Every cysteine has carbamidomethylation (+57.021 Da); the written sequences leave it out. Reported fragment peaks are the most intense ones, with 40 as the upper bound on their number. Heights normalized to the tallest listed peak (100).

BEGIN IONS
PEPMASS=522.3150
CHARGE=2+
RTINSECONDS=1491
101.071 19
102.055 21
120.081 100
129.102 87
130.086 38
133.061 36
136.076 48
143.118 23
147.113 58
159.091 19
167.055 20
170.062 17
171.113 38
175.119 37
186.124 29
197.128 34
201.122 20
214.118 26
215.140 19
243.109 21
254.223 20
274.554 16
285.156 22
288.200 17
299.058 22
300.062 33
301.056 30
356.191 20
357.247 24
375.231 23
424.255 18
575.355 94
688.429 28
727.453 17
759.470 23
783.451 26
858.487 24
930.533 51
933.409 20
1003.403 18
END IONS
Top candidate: IGNAISISLR (99%)
Formula: C45H82N14O14; Calculated mass: 1042.6135 Da; Error: +1.9 ppm; Cleavages seen: 8 of 9; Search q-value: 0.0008; Source protein: Replication protein A subunit (H312_01009, A0A059F3P7); Protein positions: 113-122
What each peak is: 143.118 a2; 171.113 b2; 175.119 y1; 243.109 internal-GNA; 285.156 b3; 288.200 y2; 356.191 b4; 375.231 y3; 575.355 y5; 688.429 y6; 759.470 y7; 930.533 y9

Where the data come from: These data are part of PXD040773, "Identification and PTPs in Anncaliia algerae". Sample source (organism): Anncaliia algerae. Proteolysis was carried out with trypsin. Note that the data were acquired on Q Exactive HF with HCD fragmentation.